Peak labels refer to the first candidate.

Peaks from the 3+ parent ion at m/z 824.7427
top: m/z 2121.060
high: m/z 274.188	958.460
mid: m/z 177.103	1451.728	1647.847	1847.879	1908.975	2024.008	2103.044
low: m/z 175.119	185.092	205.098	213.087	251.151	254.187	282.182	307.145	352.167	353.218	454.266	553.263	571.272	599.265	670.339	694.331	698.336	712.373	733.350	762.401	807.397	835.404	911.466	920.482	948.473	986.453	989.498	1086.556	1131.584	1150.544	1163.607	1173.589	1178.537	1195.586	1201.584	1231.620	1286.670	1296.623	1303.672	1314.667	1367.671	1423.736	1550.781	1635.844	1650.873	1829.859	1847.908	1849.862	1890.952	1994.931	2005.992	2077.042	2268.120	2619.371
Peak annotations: 175.119 -> y1 +R, 274.188 -> y2 +V, 733.350 -> y6, 958.460 -> y8 +PQ, 1086.556 -> y9 +K, 1201.584 -> y10 +S[Formyl], 1314.667 -> y11 +L, 1451.728 -> y12 +H, 1908.975 -> y17, 2024.008 -> y18 +D, 2121.060 -> y19 +P, 2268.120 -> y20 +F, 205.098 -> b2 +GF, 352.167 -> b3 +F, 2005.992 -> y18-H2O, 2103.044 -> y19-H2O, 177.103 -> a2, 185.092 -> int(PD-CO), 213.087 -> int(PD), 251.151 -> int(HL), 454.266 -> int(LS[Formyl]KP), 571.272 -> int(PDSGTL)
Proposed sequence: GFFPDSGTLVHLS[Formyl]KPQTNEDVR, 40%; else GFFPDSGT[Formyl]LVHLSKPQTNEDVR, 30%; else GFFPDS[Formyl]GTLVHLSKPQTNEDVR, 10%; else none of these, 20%
The fragments leave the site open.

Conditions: The specimen is from Sordaria macrospora. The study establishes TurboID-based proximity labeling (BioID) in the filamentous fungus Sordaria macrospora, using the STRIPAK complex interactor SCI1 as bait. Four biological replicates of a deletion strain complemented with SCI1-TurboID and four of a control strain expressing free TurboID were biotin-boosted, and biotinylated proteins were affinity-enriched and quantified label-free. Experimental condition: material: mycelium; medium: Sordaria Westergaard's medium with 50 nM biotin and 40 mg/L arginine; time: 4 days growth; treatment: biotin boost 10 µM, 30 min; extract: biotin affinity purification (Strep-Tactin). Digestion was done with trypsin. The mass spectrometer was Q Exactive HF. Multiply charged fragments may be listed at their singly charged m/z, since the data were charge-deconvoluted.